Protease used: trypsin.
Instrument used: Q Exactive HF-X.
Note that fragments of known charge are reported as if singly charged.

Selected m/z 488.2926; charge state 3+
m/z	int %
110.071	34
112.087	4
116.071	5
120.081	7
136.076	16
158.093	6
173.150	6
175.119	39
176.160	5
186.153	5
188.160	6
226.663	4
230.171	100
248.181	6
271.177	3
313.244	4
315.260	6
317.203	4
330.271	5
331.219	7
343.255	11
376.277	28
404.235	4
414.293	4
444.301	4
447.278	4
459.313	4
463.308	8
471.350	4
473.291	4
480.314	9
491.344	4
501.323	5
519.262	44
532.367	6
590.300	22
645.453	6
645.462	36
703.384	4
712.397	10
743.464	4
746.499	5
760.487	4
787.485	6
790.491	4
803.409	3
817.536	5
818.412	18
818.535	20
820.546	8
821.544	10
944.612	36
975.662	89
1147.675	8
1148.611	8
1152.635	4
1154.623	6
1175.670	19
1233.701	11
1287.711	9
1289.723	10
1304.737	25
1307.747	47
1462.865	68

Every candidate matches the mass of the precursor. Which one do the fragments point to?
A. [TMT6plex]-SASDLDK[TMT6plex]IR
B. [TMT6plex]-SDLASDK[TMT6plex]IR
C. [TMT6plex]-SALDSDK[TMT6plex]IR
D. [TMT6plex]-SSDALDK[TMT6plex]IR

[TMT6plex]-SSDALDK[TMT6plex]IR, choice D. Count the b and y ions that match: 8 for A, 7 for B, 8 for C and 11 for D.

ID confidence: secure
Fragment annotation: 112.087 (imm. R-NH3), 158.093 (y1-NH3+), 175.119 (y1+), 230.171 (intact tag), 271.177 (y2-NH3+), 317.203 (b1+), 404.235 (b2+), 519.262 (b3+), 590.300 (b4+), 645.462 (y3+), 703.384 (b5+), 743.464 (y4-NH3+), 760.487 (y4+), 818.412 (b6+), 944.612 (y6+), 1147.675 (a7+), 1175.670 (b7+), 1462.865 (prec+)